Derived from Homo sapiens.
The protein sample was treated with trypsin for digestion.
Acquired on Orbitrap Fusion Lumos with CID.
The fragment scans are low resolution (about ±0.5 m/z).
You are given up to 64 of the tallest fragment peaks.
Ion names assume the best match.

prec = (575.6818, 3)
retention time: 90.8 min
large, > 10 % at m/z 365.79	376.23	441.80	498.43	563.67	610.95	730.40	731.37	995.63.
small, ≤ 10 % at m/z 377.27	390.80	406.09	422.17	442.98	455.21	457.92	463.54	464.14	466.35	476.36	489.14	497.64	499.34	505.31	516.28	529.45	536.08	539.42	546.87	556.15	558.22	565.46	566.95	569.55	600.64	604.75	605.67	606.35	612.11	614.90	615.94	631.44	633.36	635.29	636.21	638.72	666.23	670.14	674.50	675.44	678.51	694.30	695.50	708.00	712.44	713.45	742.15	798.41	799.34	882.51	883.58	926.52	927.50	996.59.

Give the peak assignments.
365.79 is y5^2 | 376.23 is y1 | 441.80 is b8^2 | 498.43 is b9^2 | 505.31 is y2 | 563.67 is y9^2 | 610.95 is b12^2 | 633.36 is y4 | 730.40 is y5 | 731.37 is y5 M+1 | 882.51 is b8 | 883.58 is b8 M+1 | 995.63 is b9

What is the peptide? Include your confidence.
[TMT6plex]-GASGPLVALPGAEK[TMT6plex]
Match confidence: 99%

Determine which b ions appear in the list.
b8, b9 and b12.

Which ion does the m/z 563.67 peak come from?
The ion y9^2 accounts for m/z 563.67: the last 9 residues (LVALPGAEK), charge 2+.